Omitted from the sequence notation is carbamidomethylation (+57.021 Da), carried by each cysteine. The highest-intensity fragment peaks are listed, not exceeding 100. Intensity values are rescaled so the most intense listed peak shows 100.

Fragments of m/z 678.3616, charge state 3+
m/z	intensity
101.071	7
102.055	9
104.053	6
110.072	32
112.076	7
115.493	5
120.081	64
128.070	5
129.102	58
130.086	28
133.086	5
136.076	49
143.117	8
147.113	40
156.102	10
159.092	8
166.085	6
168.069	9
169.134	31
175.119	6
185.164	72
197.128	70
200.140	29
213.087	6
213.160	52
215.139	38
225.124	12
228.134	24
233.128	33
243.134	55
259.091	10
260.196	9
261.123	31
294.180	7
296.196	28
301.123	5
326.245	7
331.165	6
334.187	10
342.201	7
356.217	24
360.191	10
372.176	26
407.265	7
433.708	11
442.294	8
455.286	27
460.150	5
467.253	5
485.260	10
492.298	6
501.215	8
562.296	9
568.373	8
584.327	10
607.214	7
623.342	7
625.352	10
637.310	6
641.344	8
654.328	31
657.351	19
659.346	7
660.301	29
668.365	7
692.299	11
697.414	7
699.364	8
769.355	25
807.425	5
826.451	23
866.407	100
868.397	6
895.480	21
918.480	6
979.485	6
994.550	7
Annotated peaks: 102.055: immonium E; 120.081: immonium F; 129.102: y1-H2O; 130.086: y1-NH3; 147.113: y1; 185.164: a2; 213.160: b2; 260.196: y2; 326.245: b3; 342.201: VIE internal; 356.217: IEL internal; 372.176: ELE internal; 407.265: y3; 433.708: y7²⁺; 455.286: b4; 460.150: PDSC internal; 485.260: IELE internal; 568.373: b5; 607.214: PDSCF internal; 654.328: y5; 697.414: b6; 769.355: y6; 826.451: b7; 866.407: y7; 979.485: y8
Peptide matches:
  LVIELEELNLPDSCFLK isolated at M+1 [highly likely]
Intensity explained: 46%; Protein match: Protein CMSS1 (CMSS1, Q9BQ75); Residues: 108-124; Organism: Homo sapiens; Residues the ladder does not order: L1-V2, L8-N9, S13-C14

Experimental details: The sample was sourced from Homo sapiens. The protein sample was treated with trypsin for digestion. Fragmentation was done with HCD.